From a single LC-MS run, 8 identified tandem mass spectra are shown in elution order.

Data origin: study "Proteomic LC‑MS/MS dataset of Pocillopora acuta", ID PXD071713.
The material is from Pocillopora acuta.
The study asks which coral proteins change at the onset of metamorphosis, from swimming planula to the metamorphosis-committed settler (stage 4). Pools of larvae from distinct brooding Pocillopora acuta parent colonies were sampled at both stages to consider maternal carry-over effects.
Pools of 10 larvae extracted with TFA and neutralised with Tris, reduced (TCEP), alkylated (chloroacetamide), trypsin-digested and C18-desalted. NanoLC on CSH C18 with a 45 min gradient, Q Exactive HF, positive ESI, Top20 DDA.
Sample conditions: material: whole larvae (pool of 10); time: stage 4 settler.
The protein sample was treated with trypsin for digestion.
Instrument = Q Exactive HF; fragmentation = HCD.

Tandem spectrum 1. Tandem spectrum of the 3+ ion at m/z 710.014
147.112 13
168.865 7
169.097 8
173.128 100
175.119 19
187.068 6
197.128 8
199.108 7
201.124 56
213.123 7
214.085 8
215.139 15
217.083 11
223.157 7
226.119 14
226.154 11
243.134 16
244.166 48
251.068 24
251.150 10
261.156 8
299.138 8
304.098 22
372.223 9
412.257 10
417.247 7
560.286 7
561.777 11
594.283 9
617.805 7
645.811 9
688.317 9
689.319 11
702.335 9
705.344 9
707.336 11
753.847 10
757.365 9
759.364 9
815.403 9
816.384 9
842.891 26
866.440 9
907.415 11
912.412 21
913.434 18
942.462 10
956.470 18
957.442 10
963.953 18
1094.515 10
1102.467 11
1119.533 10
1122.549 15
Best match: TVLEGNTATFHC(+57.02)AAAGNPAPK picked at isotope +1
P(correct): 0.90
Also possible: none in contention
Bond coverage: 8 of 20
Fragment ions:
| m/z | ion |
|---|---|
| 147.112 | y1 |
| 173.128 | a2 |
| 201.124 | b2 |
| 226.154 | y2-H2O |
| 244.166 | y2 |
| 412.257 | y4 |
| 757.365 | y15(2+) |
| 842.891 | y17(2+) |
| 907.415 | y18(2+) |
| 956.470 | y10 |
| 963.953 | y19(2+) |

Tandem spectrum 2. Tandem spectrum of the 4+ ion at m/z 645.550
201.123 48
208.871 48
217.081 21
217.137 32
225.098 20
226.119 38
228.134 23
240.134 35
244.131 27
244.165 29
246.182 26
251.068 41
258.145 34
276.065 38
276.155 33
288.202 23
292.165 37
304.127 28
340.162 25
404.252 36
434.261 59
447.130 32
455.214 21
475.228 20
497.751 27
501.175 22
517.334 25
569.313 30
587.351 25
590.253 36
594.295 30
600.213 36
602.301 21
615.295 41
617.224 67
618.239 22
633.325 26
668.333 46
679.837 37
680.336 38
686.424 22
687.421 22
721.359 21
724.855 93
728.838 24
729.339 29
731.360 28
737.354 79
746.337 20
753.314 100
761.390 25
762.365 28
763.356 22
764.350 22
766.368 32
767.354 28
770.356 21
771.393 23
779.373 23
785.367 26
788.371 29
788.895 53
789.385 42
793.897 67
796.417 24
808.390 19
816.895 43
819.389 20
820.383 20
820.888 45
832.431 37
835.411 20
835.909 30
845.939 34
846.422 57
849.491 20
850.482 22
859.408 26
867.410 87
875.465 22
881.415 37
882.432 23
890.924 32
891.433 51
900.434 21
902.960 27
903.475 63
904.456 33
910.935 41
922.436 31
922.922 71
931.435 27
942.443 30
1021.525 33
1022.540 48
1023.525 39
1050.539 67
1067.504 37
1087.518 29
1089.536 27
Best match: AVC(+57.02)DNGVQM(+15.99)IDNGHFAADEIKEK picked at isotope +2
P(correct): 0.98
Also possible: none in contention
Bond coverage: 14 of 22
Fragment ions:
| m/z | ion |
|---|---|
| 258.145 | y2-H2O |
| 276.155 | y2 |
| 404.252 | y3 |
| 447.130 | internal-C(+57.02)DNG |
| 517.334 | y4 |
| 594.295 | y10(2+) |
| 600.213 | b6-NH3 |
| 617.224 | b6 |
| 679.837 | y12(2+) |
| 680.336 | y12(2+) M+1 |
| 728.838 | y13-NH3(2+) |
| 729.339 | y13-NH3(2+) M+1 |
| 737.354 | y13(2+) |
| 761.390 | y6 |
| 785.367 | y14-NH3(2+) |
| 793.897 | y14(2+) |
| 832.431 | y7 |
| 835.411 | y15-CH4SO(2+) |
| 835.909 | y15-CH4SO(2+) M+1 |
| 867.410 | y15(2+) |
| 903.475 | y8 |
| 922.436 | y16-H2O(2+) |
| 922.922 | y16-NH3(2+) |
| 931.435 | y16(2+) |
| 1050.539 | y9 |

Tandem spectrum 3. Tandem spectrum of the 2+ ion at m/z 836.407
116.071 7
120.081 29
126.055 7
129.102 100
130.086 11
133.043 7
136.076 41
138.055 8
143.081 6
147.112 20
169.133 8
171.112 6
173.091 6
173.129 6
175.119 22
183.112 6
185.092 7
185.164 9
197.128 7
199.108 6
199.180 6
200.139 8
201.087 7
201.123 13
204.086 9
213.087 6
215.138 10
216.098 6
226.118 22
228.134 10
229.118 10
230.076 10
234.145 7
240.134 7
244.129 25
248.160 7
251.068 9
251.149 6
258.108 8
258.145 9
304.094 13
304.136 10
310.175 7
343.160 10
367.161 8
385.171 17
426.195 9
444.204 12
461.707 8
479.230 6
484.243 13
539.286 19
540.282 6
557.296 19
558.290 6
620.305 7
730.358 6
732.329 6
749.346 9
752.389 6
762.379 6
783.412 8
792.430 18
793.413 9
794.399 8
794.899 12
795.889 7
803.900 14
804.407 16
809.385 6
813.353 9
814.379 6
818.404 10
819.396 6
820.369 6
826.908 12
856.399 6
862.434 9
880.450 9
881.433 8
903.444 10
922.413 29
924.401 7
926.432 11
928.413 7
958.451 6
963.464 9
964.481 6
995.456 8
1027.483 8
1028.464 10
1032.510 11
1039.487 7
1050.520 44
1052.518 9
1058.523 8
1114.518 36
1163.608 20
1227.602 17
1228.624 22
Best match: EADKISTLEQYAM(+15.99)R picked at isotope +1
P(correct): 0.99
Also possible: none in contention
Bond coverage: 8 of 13
Fragment ions:
| m/z | ion |
|---|---|
| 136.076 | imm. Y |
| 173.091 | a2 |
| 175.119 | y1 |
| 201.087 | b2 |
| 426.195 | b4-H2O |
| 444.204 | b4 |
| 539.286 | b5-H2O |
| 557.296 | b5 |
| 558.290 | b10(2+) |
| 762.379 | y13-H2O(2+) |
| 803.900 | p-CH4SO(2+) |
| 804.407 | p-CH4SO(2+) M+1 |
| 813.353 | y6 |
| 826.908 | p-H2O(2+) |
| 862.434 | y7-CH4SO |
| 926.432 | y7 |
| 1027.483 | y8 |
| 1050.520 | y9-CH4SO |
| 1114.518 | y9 |
| 1163.608 | y10-CH4SO |
| 1227.602 | y10 |

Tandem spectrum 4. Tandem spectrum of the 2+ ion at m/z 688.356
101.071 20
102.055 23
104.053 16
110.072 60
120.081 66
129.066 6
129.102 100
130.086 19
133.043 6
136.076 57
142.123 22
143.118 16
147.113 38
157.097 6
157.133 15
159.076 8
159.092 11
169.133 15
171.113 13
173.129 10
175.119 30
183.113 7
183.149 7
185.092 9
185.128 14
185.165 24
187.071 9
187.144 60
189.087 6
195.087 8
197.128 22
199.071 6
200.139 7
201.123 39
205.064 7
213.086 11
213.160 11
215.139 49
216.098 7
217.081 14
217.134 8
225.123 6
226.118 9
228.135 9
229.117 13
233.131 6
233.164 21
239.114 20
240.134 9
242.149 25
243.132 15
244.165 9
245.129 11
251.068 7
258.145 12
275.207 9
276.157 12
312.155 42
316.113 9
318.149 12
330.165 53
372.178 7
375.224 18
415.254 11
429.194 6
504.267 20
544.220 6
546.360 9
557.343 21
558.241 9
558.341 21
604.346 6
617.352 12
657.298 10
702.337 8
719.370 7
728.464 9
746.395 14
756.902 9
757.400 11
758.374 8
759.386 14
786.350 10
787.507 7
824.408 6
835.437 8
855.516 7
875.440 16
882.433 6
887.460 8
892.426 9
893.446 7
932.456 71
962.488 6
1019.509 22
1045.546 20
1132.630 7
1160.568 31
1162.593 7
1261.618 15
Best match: ITDIGEEIEVEK picked at isotope +1
P(correct): 0.99
Also possible: none in contention
Bond coverage: 11 of 11
Fragment ions:
| m/z | ion |
|---|---|
| 102.055 | imm. E |
| 129.102 | y1-H2O |
| 130.086 | y1-NH3 |
| 147.113 | y1 |
| 187.144 | a2 |
| 197.128 | b2-H2O |
| 215.139 | b2 |
| 258.145 | y2-H2O |
| 276.157 | y2 |
| 312.155 | b3-H2O |
| 316.113 | internal-GEE |
| 330.165 | b3 |
| 372.178 | internal-EEI |
| 375.224 | y3 |
| 504.267 | y4 |
| 617.352 | y5 |
| 746.395 | y6 |
| 875.440 | y7 |
| 932.456 | y8 |
| 1045.546 | y9 |
| 1160.568 | y10 |
| 1261.618 | y11 |

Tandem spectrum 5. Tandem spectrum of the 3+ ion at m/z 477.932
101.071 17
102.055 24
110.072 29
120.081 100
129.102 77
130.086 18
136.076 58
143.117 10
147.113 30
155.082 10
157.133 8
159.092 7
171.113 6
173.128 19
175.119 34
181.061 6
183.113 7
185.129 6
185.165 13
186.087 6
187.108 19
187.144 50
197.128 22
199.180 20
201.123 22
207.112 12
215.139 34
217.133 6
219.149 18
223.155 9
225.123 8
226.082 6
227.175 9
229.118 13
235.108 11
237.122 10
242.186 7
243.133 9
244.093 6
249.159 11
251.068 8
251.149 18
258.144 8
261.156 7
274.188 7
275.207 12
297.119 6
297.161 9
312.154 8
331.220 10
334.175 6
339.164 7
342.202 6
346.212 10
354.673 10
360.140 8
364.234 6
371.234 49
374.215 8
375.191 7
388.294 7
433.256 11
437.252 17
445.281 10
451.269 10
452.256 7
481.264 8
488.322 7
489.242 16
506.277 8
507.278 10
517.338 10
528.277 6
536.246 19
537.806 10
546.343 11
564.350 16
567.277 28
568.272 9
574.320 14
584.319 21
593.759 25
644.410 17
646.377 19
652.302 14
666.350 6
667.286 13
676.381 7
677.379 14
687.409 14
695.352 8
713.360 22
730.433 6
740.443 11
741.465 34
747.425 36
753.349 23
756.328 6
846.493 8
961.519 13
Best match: QDILDVTEEIKK picked at isotope +1
P(correct): 0.99
Also possible: none in contention
Bond coverage: 10 of 11
Fragment ions:
| m/z | ion |
|---|---|
| 101.071 | a1 |
| 102.055 | imm. E |
| 129.102 | y1-H2O |
| 130.086 | y1-NH3 |
| 147.113 | y1 |
| 226.082 | b2-H2O |
| 244.093 | b2 |
| 275.207 | y2 |
| 339.164 | b3-H2O |
| 374.215 | y6(2+) |
| 388.294 | y3 |
| 481.264 | y8(2+) |
| 517.338 | y4 |
| 537.806 | y9(2+) |
| 567.277 | b5-H2O |
| 646.377 | y5 |
| 666.350 | b6-H2O |
| 747.425 | y6 |
| 846.493 | y7 |
| 961.519 | y8 |

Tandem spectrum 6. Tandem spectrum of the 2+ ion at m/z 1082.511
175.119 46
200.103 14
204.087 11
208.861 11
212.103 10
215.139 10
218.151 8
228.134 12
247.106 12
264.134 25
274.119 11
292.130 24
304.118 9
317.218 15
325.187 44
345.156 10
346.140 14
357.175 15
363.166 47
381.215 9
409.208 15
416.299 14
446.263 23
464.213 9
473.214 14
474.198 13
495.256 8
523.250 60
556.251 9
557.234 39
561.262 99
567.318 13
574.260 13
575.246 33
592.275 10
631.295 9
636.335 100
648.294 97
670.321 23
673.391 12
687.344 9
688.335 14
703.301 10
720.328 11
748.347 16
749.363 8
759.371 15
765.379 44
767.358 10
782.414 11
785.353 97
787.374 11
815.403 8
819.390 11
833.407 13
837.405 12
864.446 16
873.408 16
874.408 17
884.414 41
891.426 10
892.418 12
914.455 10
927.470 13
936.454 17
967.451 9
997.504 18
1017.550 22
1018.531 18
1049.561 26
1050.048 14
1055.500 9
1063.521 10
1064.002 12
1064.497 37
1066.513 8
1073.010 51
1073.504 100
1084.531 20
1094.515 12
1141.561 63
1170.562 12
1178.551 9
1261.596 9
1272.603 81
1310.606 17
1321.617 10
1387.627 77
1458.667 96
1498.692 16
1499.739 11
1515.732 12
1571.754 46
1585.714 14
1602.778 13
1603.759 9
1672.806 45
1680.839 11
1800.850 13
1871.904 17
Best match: QYAQTLADMGSLVHSPSSDR picked at isotope +1
P(correct): 0.99
Also possible: none in contention
Bond coverage: 16 of 19
Fragment ions:
| m/z | ion |
|---|---|
| 175.119 | y1 |
| 200.103 | internal-AQ |
| 215.139 | internal-TL |
| 264.134 | a2 |
| 274.119 | b2-H2O |
| 292.130 | b2 |
| 345.156 | b3-H2O |
| 346.140 | b3-NH3 |
| 363.166 | b3 |
| 464.213 | y4 |
| 473.214 | b4-H2O |
| 474.198 | b4-NH3 |
| 561.262 | y5 |
| 574.260 | b5-H2O |
| 575.246 | b5-NH3 |
| 592.275 | b5 |
| 648.294 | y6 |
| 687.344 | b6-H2O |
| 688.335 | b6-NH3 |
| 749.363 | b14-H2O(2+) |
| 759.371 | b7-NH3 |
| 785.353 | y7 |
| 873.408 | b8-H2O |
| 874.408 | b8-NH3 |
| 884.414 | y8 |
| 891.426 | b8 |
| 892.418 | y17-NH3(2+) |
| 936.454 | y18(2+) |
| 997.504 | y9 |
| 1066.513 | y10-H2O |
| 1073.010 | p-H2O(2+) |
| 1073.504 | p-NH3(2+) |
| 1084.531 | y10 |
| 1141.561 | y11 |
| 1261.596 | b12-H2O |
| 1272.603 | y12 |
| 1387.627 | y13 |
| 1458.667 | y14 |
| 1498.692 | b14-NH3 |
| 1515.732 | b14 |
| 1571.754 | y15 |
| 1585.714 | b15-NH3 |
| 1602.778 | b15 |
| 1672.806 | y16 |
| 1800.850 | y17 |
| 1871.904 | y18 |

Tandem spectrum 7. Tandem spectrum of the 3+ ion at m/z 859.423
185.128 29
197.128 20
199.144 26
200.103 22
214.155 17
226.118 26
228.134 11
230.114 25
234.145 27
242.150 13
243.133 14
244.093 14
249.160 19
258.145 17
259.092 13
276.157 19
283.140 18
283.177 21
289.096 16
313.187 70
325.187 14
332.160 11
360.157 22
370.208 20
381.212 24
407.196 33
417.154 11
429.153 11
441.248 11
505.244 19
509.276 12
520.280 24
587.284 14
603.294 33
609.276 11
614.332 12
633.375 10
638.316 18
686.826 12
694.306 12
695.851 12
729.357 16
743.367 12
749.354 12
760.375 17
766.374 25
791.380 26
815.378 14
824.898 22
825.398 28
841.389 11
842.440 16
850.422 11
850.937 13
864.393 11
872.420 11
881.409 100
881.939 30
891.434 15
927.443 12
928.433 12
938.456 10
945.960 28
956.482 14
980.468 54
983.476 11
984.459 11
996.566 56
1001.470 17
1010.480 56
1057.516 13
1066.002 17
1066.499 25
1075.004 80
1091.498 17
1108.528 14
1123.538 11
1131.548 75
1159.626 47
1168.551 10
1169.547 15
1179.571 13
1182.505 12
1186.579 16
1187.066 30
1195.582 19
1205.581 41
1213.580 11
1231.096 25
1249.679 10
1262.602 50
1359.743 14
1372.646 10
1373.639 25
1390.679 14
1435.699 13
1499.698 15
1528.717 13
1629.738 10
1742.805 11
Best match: IAQLEEELEEERTQNELLMEK picked at isotope +2
P(correct): 0.99
Also possible: none in contention
Bond coverage: 12 of 20
Fragment ions:
| m/z | ion |
|---|---|
| 185.128 | b2 |
| 258.145 | y2-H2O |
| 276.157 | y2 |
| 313.187 | b3 |
| 407.196 | y3 |
| 520.280 | y4 |
| 695.851 | y11(2+) |
| 760.375 | y12(2+) |
| 824.898 | y13(2+) |
| 825.398 | y13(2+) M+1 |
| 945.960 | y15(2+) |
| 1001.470 | y16-H2O(2+) |
| 1010.480 | y16(2+) |
| 1066.002 | y17-H2O(2+) |
| 1066.499 | y17-NH3(2+) |
| 1075.004 | y17(2+) |
| 1131.548 | y18(2+) |
| 1186.579 | y19-H2O(2+) |
| 1187.066 | y19-NH3(2+) |
| 1195.582 | y19(2+) |
| 1205.581 | b20-H2O(2+) |
| 1231.096 | y20(2+) |

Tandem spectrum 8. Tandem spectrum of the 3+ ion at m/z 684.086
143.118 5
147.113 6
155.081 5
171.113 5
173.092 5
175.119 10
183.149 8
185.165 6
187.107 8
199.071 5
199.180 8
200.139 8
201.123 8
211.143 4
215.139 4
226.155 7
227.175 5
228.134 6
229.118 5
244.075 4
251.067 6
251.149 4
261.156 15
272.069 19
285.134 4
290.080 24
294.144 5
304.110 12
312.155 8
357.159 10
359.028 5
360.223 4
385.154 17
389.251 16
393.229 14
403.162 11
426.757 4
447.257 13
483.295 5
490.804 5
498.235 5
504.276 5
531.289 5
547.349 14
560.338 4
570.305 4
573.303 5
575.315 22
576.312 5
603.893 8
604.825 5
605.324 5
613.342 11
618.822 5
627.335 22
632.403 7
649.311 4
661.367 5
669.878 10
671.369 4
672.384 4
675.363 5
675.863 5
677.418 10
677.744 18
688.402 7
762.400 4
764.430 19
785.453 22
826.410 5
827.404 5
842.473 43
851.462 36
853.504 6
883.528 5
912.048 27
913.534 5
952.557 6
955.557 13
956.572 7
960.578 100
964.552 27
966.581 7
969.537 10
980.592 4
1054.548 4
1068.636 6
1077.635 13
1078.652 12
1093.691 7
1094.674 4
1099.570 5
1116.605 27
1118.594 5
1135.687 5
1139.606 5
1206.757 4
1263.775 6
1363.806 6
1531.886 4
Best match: KPGFVRPVVLLGPIADITR picked at isotope +2
P(correct): 0.99
Also possible: none in contention
Bond coverage: 13 of 18
Fragment ions:
| m/z | ion |
|---|---|
| 175.119 | y1 |
| 226.155 | b2 |
| 389.251 | y3 |
| 393.229 | y7(2+) |
| 490.804 | b9(2+) |
| 504.276 | y4 |
| 547.349 | b10(2+) |
| 575.315 | y5 |
| 603.893 | b11(2+) |
| 632.403 | b12(2+) |
| 671.369 | y6-NH3 |
| 677.418 | p-H2O(3+) |
| 677.744 | p-NH3(3+) |
| 688.402 | y6 |
| 785.453 | y7 |
| 842.473 | y8 |
| 883.528 | y16(2+) |
| 912.048 | y17(2+) |
| 955.557 | y9 |
| 960.578 | y18(2+) |
| 980.592 | b9 |
| 1068.636 | y10 |
| 1093.691 | b10 |
| 1206.757 | b11 |
| 1263.775 | b12 |
| 1363.806 | y13 |